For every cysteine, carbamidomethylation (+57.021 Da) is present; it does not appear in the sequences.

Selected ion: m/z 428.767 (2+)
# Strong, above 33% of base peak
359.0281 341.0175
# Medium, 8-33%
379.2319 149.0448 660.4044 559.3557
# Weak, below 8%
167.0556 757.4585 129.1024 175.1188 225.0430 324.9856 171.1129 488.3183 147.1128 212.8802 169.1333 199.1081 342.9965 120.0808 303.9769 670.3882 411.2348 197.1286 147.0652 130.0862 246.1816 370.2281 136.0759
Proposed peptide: VPTATLVR (almost certain)
PTMs: none
Elemental formula: C38H69N11O11
Monoisotopic mass: 855.5178 Da
Matched intensity: 22%
Bonds covered: 5 of 7
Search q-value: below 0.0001
Source protein: Prostaglandin F2 receptor negative regulator (PTGFRN, Q9P2B2)
Measured neutral mass: 855.519 Da
Ions assigned:
- 175.12: y1
- 488.32: y4
- 559.36: y5
- 660.40: y6
- 757.46: y7
- 379.23: y7++
- 197.13: b2
- 370.23: y7-H2O++
- 169.13: a2

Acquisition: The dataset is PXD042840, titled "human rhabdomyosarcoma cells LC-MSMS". The analysed material came from Homo sapiens. The sample: run type: blank. Digestion was done with trypsin. Recorded with HCD fragmentation (instrument: Q Exactive HF).